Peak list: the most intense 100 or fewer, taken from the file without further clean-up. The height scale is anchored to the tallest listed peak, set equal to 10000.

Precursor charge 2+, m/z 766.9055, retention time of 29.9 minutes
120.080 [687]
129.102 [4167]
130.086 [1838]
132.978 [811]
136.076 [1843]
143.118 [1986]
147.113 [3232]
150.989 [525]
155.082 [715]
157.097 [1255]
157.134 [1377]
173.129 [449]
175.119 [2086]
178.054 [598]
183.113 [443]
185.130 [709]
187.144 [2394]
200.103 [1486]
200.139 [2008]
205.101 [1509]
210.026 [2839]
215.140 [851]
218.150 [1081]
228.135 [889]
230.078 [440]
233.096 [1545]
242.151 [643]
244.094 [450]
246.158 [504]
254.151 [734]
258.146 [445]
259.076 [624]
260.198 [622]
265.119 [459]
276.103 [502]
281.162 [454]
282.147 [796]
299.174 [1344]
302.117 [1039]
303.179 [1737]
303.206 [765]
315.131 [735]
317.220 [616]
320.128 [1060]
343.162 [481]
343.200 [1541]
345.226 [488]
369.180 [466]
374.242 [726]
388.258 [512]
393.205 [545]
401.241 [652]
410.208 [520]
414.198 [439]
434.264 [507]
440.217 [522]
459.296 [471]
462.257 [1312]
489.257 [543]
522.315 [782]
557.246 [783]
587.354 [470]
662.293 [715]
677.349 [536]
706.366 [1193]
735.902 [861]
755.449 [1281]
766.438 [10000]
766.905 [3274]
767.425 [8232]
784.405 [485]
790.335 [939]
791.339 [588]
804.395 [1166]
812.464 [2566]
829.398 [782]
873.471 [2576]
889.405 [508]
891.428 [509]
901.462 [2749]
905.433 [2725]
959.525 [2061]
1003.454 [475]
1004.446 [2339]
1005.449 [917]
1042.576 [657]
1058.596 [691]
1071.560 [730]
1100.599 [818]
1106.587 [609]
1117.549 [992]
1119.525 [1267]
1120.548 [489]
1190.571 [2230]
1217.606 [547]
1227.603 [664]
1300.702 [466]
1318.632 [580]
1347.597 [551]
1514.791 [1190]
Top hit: QAVQM[Oxidation]FGPAQAAVAK, 99%
Precursor error: +9.6 ppm | Intensity explained: 26% | Bonds covered: 12 of 14 | Source protein: 5,6,7,8-tetrahydromethanopterin hydro-lyase (MELA_02741, A0A564ZLY3) | Location: 76-90 | Neutral mass: 1531.796 Da | Order not shown by the fragments: Q1-A2, P8-A9
Peak labels:
  120.080 imm. F
  129.102 y1-H2O
  130.086 y1-NH3
  147.113 y1
  200.103 b2
  200.139 y2-H2O
  218.150 y2
  242.151 int. AAV
  281.162 b3-H2O
  282.147 b3-NH3
  299.174 b3
  317.220 y3
  388.258 y4
  410.208 b4-NH3
  459.296 y5
  557.246 b5-NH3
  587.354 y6
  755.449 y8
  766.905 precursor++
  812.464 y9
  959.525 y10
  1042.576 y11-CH4SO
  1106.587 y11
  1217.606 y12-NH3

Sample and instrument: The biological source of the sample is Candidatus Methylomirabilis lanthanidiphila. The peptides come from proteins digested with trypsin. Acquisition was done on Q Exactive.